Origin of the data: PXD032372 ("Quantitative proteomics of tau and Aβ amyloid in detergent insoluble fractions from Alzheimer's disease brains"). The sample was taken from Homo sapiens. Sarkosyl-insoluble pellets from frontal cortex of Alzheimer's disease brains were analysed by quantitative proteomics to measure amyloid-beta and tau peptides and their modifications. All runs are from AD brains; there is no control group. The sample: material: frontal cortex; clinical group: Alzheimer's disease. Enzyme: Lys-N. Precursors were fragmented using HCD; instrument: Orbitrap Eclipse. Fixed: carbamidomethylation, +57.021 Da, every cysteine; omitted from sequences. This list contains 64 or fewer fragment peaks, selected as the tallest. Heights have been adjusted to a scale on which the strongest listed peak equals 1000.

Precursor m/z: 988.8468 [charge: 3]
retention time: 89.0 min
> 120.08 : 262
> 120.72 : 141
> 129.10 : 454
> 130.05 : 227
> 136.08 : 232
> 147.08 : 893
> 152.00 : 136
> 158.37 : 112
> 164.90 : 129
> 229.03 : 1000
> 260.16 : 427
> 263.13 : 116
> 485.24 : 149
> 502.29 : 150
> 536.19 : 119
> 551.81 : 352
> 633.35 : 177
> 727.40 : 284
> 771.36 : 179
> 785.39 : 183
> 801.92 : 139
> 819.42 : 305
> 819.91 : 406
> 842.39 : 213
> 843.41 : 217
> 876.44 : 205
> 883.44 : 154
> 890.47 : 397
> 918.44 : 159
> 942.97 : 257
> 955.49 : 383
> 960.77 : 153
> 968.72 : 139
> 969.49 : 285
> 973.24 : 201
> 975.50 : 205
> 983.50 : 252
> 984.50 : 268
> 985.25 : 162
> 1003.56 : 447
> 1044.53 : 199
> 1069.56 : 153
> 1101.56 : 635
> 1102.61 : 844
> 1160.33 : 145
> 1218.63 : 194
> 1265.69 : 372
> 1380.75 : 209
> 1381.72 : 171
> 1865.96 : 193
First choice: KGSVAGGAVYLVYDQELLGPSDKSQAALQ
P(correct): 0.90
Competing matches: nothing close
PTMs: none; Chemical formula: C131H210N34O44; Protein: MICOS complex subunit MIC13 (MICOS13, Q5XKP0); Stretches of unproven order: K1-V9, D14-E16, P20-A27
Fragment assignments: 147.08 is y1 +Q; 260.16 is y2 +L; 1044.53 is y10; 1101.56 is y11 +G; 727.40 is b9; 890.47 is b10 +Y; 1003.56 is b11 +L; 502.29 is b11^2+; 1102.61 is b12 +V; 551.81 is b12^2+; 1265.69 is b13 +Y; 633.35 is b13^2+; 819.42 is b16^2+ +DQE; 130.05 is y1-NH3; 843.41 is y8-NH3; 1381.72 is y27-NH3^2+; 136.08 is immonium Y; 819.91 is b16^2+ isotope